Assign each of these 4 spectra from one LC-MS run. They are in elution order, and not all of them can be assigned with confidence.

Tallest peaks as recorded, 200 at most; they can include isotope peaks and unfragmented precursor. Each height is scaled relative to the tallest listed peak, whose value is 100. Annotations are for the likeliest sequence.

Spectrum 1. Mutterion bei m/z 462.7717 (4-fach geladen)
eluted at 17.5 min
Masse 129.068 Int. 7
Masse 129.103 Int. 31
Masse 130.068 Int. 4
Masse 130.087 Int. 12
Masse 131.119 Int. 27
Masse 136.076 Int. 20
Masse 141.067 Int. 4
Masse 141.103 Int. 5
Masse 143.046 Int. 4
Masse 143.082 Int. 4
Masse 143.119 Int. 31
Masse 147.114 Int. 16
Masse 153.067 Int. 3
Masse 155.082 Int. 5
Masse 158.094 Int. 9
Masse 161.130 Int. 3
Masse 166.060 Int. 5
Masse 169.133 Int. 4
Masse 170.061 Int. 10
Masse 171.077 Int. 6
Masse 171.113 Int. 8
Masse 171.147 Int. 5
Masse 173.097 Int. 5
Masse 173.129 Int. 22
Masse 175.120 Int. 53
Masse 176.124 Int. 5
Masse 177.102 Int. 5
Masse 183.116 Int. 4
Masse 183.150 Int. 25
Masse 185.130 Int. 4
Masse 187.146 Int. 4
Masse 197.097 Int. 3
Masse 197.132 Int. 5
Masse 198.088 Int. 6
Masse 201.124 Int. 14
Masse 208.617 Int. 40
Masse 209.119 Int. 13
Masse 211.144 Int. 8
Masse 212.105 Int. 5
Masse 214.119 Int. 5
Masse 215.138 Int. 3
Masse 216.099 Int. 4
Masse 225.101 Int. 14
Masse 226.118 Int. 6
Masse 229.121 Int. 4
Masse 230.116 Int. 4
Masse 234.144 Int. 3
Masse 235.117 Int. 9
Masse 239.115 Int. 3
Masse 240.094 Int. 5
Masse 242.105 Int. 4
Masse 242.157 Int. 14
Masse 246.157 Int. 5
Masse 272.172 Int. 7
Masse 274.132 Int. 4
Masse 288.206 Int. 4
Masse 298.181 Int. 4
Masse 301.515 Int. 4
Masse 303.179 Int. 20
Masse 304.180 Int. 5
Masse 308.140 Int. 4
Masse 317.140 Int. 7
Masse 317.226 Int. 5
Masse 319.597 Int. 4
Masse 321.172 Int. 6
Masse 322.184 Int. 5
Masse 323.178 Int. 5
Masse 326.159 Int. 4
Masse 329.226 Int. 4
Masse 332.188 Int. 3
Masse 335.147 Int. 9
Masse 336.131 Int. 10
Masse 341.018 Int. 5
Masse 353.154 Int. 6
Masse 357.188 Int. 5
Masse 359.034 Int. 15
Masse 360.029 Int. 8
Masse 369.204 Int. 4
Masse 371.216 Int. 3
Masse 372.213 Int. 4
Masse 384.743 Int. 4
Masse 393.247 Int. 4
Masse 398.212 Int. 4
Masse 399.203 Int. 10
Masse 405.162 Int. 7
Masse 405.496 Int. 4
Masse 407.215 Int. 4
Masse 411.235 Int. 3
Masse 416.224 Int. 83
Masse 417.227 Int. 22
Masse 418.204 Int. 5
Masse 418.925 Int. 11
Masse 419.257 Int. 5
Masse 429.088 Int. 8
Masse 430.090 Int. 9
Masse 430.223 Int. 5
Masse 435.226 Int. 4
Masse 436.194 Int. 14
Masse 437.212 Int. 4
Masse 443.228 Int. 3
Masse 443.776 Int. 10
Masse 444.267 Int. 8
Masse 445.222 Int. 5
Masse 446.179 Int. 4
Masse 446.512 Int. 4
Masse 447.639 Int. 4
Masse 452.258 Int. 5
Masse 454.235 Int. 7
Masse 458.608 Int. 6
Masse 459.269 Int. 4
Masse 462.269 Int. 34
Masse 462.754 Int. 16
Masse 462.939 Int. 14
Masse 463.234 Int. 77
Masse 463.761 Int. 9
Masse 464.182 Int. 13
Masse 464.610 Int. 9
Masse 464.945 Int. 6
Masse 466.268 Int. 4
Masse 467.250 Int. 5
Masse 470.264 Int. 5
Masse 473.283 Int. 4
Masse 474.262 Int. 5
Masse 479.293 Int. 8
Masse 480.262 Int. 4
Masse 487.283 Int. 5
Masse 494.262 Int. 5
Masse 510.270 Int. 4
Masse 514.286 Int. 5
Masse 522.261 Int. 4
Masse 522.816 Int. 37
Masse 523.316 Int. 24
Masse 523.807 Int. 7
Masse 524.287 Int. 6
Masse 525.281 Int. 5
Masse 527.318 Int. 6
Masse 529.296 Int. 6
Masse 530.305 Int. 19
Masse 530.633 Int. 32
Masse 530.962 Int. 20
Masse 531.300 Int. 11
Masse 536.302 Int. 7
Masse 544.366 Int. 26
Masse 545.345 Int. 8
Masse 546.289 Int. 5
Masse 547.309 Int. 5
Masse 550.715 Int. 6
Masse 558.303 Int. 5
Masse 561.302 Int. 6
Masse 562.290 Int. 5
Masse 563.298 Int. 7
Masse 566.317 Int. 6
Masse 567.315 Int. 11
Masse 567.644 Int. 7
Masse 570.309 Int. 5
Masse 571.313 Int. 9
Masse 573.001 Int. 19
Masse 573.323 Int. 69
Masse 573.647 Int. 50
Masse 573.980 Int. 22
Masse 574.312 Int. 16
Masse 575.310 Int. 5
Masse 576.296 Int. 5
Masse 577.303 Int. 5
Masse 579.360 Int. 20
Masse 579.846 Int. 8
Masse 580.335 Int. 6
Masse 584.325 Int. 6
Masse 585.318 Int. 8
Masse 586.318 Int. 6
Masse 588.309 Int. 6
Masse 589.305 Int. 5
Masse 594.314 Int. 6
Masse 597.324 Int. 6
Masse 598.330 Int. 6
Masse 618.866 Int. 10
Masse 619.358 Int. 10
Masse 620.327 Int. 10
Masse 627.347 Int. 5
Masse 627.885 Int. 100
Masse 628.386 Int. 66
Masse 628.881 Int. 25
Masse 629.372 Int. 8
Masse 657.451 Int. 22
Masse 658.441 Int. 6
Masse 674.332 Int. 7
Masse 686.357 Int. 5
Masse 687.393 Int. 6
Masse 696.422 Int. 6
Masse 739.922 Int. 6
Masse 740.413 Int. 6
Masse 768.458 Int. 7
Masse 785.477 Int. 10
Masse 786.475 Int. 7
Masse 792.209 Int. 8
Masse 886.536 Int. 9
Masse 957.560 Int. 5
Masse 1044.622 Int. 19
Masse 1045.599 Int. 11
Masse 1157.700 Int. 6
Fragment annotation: 158.094 y1-NH3, 175.120 y1, 176.124 y1 isotope, 317.226 y2, 329.226 y5++, 384.743 y6-NH3++, 418.925 y11+++, 419.257 y11+++ isotope, 443.776 y7++, 464.610 y12+++, 464.945 y12+++ isotope, 470.264 internal PLSAT, 479.293 y8++, 522.816 y9++, 523.316 y9++ isotope, 536.302 y14+++, 544.366 y4, 576.296 b5-H2O, 579.360 y10++, 594.314 b5, 618.866 y11-H2O++, 619.358 y11-NH3++, 627.885 y11++, 628.386 y11++ isotope, 657.451 y5, 674.332 b6-NH3, 687.393 y12-H2O++, 696.422 y12++, 739.922 y13++, 768.458 y6-NH3, 886.536 y7, 1044.622 y9, 1157.700 y10
Best hit: LQQSHPLSATQIQVK(me)R, 0.90

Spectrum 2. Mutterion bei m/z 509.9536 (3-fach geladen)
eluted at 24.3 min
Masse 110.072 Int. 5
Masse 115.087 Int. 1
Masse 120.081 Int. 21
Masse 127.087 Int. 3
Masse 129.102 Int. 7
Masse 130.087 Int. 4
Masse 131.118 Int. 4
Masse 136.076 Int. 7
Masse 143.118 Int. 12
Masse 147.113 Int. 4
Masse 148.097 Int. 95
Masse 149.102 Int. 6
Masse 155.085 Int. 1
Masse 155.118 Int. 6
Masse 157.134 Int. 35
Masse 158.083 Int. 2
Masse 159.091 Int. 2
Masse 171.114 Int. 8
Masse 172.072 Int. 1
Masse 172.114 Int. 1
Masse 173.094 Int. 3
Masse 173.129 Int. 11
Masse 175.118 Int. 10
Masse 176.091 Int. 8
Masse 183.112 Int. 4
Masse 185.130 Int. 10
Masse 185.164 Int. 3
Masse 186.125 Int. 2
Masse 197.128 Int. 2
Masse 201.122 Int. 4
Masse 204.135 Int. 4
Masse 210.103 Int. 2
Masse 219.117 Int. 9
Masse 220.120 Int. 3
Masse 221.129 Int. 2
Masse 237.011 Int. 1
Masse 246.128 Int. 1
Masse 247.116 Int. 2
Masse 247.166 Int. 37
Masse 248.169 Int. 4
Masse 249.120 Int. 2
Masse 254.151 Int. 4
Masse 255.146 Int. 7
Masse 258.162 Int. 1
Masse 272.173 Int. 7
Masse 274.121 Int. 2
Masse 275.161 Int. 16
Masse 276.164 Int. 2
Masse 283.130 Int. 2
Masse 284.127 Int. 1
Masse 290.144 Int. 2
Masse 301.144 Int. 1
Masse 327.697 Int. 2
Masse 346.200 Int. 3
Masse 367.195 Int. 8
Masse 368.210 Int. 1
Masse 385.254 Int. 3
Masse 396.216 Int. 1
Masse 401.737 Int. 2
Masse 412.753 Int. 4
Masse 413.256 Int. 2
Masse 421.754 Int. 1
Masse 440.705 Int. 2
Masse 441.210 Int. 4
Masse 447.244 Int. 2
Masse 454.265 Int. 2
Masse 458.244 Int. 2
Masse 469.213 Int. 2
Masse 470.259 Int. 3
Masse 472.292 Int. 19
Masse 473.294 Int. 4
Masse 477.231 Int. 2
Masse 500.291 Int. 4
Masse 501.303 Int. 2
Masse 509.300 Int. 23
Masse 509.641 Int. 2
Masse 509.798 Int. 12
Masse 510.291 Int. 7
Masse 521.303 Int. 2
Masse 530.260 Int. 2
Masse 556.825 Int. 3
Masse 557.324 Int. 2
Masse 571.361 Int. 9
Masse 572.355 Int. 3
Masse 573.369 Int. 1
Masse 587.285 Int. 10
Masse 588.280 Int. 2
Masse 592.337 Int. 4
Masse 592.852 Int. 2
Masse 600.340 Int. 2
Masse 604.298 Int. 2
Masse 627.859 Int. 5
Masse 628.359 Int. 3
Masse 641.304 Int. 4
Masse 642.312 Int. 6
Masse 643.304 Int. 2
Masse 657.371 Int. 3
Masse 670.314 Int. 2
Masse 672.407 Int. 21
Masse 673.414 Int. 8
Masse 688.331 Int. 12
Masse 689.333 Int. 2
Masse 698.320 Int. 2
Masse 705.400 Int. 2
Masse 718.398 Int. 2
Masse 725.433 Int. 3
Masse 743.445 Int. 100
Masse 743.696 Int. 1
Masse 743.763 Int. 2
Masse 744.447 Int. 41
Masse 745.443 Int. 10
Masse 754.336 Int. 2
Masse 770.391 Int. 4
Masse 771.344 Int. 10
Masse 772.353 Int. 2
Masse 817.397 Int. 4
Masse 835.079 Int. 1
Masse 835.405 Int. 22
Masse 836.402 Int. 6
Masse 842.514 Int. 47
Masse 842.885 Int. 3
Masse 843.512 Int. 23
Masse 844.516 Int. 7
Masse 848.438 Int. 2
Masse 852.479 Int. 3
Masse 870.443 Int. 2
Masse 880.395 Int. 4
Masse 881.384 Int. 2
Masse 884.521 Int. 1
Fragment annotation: 175.118 y1, 246.128 a2, 274.121 b2, 290.144 y2, 441.210 y4-NH3, 469.213 b5-H2O, 521.303 y10++, 556.825 y11++, 557.324 y11++ isotope, 592.337 y12++, 600.340 y5, 627.859 y13++, 628.359 y13++ isotope, 657.371 y6
Best hit: LC(cam)AAAASILGK(me)PADR, 0.40

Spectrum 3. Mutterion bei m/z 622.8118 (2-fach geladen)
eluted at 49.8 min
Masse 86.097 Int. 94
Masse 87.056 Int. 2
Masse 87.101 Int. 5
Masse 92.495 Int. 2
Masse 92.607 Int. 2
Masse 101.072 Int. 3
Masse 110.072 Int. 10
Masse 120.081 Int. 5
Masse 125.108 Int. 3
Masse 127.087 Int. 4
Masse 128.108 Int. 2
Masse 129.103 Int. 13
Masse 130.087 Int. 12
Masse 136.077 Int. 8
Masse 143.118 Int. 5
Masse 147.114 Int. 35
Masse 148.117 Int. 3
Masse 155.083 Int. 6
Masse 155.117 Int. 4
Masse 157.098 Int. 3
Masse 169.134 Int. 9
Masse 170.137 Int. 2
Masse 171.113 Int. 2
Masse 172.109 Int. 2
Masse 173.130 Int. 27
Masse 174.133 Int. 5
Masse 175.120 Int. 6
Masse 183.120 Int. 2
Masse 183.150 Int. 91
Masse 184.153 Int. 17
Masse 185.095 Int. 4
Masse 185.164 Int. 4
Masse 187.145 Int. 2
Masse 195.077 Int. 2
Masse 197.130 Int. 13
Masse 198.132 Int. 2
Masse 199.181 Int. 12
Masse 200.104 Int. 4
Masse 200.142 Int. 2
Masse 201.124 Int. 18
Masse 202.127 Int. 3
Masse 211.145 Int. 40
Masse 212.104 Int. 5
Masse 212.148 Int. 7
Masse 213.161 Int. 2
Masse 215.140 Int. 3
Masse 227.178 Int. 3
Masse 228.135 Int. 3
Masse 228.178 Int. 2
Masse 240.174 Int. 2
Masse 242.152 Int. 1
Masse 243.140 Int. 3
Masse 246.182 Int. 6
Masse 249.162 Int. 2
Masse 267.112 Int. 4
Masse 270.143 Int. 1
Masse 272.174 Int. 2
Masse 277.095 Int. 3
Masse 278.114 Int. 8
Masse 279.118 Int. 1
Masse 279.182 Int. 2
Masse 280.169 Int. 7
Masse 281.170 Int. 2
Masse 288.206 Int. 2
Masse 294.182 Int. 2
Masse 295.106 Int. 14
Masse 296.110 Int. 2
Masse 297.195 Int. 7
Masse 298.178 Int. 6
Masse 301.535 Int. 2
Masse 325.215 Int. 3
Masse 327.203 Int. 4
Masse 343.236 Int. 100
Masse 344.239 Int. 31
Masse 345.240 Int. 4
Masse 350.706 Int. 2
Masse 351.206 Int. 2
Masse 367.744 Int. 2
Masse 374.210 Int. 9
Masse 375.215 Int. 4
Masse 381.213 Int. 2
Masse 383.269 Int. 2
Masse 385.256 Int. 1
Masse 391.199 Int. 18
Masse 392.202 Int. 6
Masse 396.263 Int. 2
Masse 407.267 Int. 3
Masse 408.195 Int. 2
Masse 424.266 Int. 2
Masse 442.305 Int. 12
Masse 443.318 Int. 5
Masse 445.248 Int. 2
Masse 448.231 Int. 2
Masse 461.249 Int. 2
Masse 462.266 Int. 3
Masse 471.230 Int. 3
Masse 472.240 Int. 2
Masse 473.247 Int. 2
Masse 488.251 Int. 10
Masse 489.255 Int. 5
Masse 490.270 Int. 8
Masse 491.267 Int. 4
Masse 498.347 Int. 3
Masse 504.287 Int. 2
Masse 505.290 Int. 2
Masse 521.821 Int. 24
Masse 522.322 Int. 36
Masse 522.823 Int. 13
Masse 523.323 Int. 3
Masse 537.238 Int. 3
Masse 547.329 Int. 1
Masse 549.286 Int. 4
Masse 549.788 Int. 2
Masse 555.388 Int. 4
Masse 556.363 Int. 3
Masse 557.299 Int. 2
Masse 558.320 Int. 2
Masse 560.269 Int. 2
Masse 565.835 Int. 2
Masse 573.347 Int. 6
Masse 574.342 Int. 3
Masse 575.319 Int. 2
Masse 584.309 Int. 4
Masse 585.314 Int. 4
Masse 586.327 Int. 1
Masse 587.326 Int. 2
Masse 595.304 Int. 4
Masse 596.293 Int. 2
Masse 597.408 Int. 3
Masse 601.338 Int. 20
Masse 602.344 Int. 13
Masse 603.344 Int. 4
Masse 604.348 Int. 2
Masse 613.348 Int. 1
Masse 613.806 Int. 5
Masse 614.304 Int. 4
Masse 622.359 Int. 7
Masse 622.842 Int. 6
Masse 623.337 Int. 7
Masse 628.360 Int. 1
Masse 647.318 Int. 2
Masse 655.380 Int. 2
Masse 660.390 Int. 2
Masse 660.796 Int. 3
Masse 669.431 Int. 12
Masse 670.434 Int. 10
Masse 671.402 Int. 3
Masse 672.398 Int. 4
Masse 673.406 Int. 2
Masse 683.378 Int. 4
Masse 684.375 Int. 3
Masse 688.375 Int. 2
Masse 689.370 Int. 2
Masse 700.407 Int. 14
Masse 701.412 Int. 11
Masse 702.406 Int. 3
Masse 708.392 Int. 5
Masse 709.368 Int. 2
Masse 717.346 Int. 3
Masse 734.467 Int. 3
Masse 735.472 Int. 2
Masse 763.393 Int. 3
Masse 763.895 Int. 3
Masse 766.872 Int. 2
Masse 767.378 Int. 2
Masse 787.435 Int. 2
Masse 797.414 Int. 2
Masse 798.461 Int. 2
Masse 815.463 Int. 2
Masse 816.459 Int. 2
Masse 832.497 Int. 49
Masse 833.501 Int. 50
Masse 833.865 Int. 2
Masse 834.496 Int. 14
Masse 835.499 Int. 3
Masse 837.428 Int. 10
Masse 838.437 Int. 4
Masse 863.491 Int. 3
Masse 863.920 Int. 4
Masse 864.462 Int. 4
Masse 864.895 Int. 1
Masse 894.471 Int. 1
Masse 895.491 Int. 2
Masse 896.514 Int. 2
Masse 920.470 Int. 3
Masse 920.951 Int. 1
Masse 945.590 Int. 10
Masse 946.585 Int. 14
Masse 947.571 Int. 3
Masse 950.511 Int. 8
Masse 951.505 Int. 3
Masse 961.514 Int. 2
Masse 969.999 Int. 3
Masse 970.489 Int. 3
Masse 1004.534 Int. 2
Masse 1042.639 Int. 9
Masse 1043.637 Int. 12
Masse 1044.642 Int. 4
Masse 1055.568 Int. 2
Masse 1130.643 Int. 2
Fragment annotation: no assignments
Best hit: no peptide assigned

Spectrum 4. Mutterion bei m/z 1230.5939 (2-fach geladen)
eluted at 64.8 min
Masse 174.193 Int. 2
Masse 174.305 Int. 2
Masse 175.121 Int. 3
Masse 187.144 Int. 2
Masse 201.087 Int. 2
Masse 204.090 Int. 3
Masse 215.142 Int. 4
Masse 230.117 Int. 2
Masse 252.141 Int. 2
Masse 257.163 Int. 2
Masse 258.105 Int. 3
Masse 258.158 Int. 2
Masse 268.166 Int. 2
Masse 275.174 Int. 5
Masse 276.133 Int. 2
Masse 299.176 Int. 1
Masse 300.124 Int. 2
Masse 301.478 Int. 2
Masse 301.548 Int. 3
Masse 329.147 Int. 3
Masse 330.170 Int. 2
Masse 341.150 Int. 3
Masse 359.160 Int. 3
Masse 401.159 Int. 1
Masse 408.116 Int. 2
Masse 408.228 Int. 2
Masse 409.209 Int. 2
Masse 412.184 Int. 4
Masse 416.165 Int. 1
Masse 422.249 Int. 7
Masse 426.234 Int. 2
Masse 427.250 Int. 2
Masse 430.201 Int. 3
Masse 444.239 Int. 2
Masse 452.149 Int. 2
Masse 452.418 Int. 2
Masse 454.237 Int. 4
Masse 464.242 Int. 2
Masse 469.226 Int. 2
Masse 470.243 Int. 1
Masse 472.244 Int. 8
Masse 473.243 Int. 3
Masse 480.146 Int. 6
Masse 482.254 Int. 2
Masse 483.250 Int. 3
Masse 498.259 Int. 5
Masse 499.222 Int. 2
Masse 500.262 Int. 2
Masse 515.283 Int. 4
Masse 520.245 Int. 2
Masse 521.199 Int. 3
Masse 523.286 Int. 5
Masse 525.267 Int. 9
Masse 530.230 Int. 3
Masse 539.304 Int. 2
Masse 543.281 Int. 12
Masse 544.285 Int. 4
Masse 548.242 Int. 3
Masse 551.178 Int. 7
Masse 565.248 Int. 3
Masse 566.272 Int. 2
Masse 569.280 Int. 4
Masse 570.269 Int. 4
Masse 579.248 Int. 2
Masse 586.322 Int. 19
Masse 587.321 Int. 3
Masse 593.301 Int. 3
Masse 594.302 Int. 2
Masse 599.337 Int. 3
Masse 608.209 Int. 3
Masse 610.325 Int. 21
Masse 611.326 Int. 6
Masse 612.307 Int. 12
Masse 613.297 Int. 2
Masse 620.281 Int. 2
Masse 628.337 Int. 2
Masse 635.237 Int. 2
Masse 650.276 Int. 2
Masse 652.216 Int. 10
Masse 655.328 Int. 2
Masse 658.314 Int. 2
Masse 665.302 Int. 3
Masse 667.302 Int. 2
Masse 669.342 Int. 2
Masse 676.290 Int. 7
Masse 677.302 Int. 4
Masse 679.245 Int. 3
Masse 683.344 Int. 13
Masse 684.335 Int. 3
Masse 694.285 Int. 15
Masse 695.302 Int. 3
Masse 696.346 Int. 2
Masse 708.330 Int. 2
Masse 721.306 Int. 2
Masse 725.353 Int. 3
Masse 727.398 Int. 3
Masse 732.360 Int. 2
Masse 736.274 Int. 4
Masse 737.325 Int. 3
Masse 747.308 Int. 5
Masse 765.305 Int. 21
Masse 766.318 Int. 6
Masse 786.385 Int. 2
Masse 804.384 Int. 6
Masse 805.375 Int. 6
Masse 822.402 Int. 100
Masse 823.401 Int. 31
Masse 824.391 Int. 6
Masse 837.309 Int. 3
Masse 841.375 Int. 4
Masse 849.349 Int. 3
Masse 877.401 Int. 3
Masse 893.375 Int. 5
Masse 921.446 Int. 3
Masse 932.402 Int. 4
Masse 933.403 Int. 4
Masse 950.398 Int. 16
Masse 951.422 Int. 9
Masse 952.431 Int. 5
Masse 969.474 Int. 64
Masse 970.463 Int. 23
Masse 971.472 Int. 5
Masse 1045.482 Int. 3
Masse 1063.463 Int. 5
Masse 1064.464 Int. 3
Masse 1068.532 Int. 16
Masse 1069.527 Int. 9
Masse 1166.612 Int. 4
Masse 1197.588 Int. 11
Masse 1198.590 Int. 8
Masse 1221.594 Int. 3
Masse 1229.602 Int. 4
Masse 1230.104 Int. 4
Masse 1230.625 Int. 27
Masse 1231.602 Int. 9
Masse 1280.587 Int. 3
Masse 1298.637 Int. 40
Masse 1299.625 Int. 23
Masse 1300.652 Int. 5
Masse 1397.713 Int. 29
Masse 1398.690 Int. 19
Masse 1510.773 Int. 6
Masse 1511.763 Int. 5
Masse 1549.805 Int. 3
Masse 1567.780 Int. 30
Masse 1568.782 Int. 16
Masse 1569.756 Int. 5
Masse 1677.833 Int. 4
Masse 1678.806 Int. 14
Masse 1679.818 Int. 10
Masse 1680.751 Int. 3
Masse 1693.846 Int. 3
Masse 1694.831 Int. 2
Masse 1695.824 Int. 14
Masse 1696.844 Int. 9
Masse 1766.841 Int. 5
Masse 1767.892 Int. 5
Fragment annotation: 187.144 a2, 201.087 internal EA, 215.142 b2, 230.117 internal TAG, 257.163 y2-H2O, 268.166 b3-H2O, 275.174 y2, 299.176 internal QGL, 300.124 internal PDS, 329.147 internal AGEA, 330.170 internal VTE, 359.160 internal TAGE, 422.249 y3, 454.237 b5-H2O, 472.244 b5, 473.243 internal EVFP, 515.283 a6, 523.286 y4, 525.267 b6-H2O, 543.281 b6, 544.285 b6 isotope, 548.242 internal PDSTF, 593.301 y5-NH3, 594.302 y5-NH3 isotope, 610.325 y5, 611.326 y5 isotope, 694.285 b7, 708.330 y6-NH3, 725.353 y6, 747.308 b8-H2O, 765.305 b8, 804.384 y7-H2O, 805.375 y7-NH3, 822.402 y7, 823.401 y7 isotope, 893.375 b9, 950.398 b10, 969.474 y8, 1045.482 b11-H2O, 1068.532 y9, 1069.527 y9 isotope, 1197.588 y10, 1198.590 y10 isotope, 1221.594 precursor-H2O++, 1298.637 y11, 1397.713 y12, 1510.773 y13, 1549.805 y14-H2O
Best hit: LTAGEAC(triox)AQGLVTEVFPDSTFQK, 0.90

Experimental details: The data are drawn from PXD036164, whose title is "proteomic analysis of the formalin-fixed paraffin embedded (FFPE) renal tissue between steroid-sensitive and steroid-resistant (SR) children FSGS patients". Sample organism: Homo sapiens. Recorded for this sample: material: kidney biopsy, formalin-fixed paraffin-embedded; clinical group: focal segmental glomerulosclerosis (children). Cleaved with trypsin. Fragmentation by HCD; spectra measured on Q Exactive HF.